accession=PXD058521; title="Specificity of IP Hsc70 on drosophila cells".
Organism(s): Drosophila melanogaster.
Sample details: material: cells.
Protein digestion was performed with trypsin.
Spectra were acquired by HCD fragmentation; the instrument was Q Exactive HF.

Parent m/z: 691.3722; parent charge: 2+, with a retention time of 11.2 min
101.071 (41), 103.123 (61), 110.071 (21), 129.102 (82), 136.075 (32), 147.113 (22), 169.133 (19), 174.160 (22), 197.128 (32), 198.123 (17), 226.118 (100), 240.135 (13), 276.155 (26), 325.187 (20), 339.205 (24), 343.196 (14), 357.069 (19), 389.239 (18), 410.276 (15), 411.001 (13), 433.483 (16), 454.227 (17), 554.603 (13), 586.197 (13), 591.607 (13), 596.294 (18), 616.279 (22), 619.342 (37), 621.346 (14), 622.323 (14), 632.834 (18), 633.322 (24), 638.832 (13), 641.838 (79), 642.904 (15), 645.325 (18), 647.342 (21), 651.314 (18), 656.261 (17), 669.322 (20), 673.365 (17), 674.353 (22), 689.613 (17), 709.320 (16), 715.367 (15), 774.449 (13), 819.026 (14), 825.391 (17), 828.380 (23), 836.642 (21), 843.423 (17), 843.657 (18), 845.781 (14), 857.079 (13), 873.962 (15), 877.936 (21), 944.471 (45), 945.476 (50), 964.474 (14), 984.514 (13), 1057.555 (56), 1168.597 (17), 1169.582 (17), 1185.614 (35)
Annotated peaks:
147.113	y1 +K
276.155	y2 +E
389.239	y3 +L
715.367	y5 +YY
843.423	y6 +Q
944.471	y7 +T
1057.555	y8 +I
1185.614	y9 +Q
641.838	y10(2+) +P
197.128	b2 +VP
325.187	b3 +Q
129.102	y1-H2O
1168.597	y9-NH3
632.834	y10-H2O(2+)
633.322	y10-NH3(2+)
169.133	a2
339.205	internal-PQI
343.196	internal-QIT
101.071	imm Q
136.075	imm Y
945.476	y7 isotope
Sequence: VPQITQYYLEK
P(correct): 0.99
Close rivals: none found
Calculated mass: 1380.7289 Da
Matched intensity: 44%
Order not fixed by the main ion series: none